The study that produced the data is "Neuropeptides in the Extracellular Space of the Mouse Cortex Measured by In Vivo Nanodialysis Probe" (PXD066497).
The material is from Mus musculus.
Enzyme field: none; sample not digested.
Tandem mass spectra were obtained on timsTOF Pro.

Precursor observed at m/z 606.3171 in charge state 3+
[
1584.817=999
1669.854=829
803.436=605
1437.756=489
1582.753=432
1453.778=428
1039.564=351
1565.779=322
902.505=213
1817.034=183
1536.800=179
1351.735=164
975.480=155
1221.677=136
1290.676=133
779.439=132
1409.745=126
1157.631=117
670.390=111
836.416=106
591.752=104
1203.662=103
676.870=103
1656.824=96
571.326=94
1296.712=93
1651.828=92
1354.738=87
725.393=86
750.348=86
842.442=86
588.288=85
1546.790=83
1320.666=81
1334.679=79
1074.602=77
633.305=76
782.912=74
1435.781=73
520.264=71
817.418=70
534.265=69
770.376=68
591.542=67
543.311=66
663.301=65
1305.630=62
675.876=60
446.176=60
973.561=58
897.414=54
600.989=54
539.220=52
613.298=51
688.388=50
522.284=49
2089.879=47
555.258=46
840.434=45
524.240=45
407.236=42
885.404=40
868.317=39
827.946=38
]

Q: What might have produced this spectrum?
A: FSETGAGKHVPRAVFVD (confidence 99%)

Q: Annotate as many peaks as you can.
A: y7 = 803.44; y8 = 902.51; y9 = 1039.56; y13(2+) = 676.87; y14 = 1453.78; y16 = 1669.85; b14 = 1437.76; b15 = 1584.82; b16(2+) = 842.44; y14-H2O = 1435.78; y15-NH3 = 1565.78; y15-H2O(2+) = 782.91; y16-H2O = 1651.83; b9-H2O = 897.41; b13-H2O = 1320.67